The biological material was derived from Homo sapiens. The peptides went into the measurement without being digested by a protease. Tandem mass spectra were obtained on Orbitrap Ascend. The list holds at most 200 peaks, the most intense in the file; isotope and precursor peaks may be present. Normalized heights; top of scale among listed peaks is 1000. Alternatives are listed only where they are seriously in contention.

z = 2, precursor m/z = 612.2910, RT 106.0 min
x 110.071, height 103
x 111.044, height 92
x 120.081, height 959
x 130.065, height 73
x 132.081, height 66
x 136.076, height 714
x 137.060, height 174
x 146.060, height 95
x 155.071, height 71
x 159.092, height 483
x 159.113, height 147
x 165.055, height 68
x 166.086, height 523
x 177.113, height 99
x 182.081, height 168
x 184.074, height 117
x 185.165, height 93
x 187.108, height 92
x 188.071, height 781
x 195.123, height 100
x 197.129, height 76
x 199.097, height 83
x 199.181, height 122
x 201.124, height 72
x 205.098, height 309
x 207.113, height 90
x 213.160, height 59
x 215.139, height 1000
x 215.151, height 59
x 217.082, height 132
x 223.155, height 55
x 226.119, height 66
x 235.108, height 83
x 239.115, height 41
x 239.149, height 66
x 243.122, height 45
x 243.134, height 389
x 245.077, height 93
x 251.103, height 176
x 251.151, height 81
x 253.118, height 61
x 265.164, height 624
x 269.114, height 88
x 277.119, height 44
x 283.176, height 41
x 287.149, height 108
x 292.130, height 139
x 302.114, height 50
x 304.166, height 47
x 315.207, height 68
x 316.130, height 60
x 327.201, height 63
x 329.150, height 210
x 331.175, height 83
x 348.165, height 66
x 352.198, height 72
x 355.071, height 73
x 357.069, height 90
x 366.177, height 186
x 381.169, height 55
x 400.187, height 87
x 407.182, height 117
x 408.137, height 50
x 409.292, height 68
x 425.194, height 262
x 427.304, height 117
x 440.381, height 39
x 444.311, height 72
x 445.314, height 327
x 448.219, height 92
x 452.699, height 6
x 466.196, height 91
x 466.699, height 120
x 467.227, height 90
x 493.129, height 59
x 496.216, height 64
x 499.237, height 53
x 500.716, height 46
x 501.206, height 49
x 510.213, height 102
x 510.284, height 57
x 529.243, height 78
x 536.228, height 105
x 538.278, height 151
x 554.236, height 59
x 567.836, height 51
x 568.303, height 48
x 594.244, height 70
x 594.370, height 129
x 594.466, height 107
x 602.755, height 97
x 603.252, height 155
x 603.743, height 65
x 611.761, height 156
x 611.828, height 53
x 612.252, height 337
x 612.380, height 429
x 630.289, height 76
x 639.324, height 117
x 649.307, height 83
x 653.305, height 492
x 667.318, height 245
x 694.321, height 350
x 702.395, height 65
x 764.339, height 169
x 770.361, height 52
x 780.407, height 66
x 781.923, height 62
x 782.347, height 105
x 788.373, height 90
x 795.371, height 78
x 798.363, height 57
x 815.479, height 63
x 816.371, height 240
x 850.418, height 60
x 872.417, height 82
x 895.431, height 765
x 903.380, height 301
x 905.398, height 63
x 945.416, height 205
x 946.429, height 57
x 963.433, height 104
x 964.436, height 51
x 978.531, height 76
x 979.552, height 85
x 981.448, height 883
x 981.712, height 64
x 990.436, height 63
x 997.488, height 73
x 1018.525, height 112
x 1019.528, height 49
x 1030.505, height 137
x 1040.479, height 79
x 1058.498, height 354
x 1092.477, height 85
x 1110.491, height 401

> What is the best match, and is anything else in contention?
IEWTHIDYF
Posterior probability: 0.99

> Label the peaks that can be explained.
y1 +F: 166.086
y2 +Y: 329.150
y5 +HID: 694.321
y6 +T: 795.371
y7 +W: 981.448
y8 +E: 1110.491
b2 +IE: 243.134
b5 +WTH: 667.318
b6 +I: 780.407
b7 +D: 895.431
b7++: 448.219
b8 +Y: 1058.498
y7-H2O: 963.433
y8-H2O: 1092.477
b5-H2O: 649.307
b8-H2O: 1040.479
a2: 215.139
a5: 639.324
a8: 1030.505
int(HI-CO): 223.155
int(TH): 239.115
int(HI): 251.151
int(EW): 316.130
int(THI): 352.198
int(HID): 366.177
int(WTH-H2O): 407.182
int(WTH): 425.194
int(THID): 467.227
int(HIDY): 529.243
int(WTHI): 538.278
int(EWTH): 554.236
imm H: 110.071
imm F: 120.081
imm Y: 136.076
imm W: 159.092
y7-H2O M+1: 964.436